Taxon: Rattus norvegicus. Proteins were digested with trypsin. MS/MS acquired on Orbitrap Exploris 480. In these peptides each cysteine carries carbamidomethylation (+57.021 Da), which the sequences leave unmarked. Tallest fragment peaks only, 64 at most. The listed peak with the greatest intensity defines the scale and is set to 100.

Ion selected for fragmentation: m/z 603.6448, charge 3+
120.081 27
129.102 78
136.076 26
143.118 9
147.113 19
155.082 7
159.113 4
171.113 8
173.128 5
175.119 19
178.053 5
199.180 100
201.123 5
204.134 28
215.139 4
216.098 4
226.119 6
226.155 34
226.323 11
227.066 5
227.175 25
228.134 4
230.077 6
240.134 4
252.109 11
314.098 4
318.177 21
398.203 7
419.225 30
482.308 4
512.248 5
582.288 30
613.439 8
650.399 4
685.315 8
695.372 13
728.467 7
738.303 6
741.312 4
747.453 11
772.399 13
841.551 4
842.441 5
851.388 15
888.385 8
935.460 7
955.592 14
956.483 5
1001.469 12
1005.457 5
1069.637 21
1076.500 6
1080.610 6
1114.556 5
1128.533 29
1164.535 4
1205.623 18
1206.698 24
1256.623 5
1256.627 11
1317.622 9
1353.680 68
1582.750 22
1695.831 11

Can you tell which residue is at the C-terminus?
K, lysine.

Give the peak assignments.
ion	m/z
y1 +K	147.113
y2 +G	204.134
y3 +N	318.177
y4 +T	419.225
y5 +Y	582.288
y6 +L	695.372
y7 +F	842.441
y8 +N	956.483
y10 +GD	1128.533
y11 +K	1256.627
y12 +P	1353.680
y15 +GGD	1582.750
y16 +L	1695.831
b2 +IL	227.175
b11	1114.556
y1-H2O	129.102
a2	199.180
LG-CO internal	143.118
LG internal	171.113
TN internal	216.098
PK internal	226.155
LGG internal	228.134
DN internal	230.077
GDPK internal	398.203
PKGDN internal	512.248
imm. F	120.081
imm. Y	136.076

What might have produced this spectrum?
ILGGDPKGDNFLYTNGK - 99%
Another precursor seems to contribute: HNNLDLVIIR/2 at m/z 603.85, with y1 175.119, b2 252.109, y5 613.439, y6 728.467, y7 841.551, y8 955.592, y9 1069.637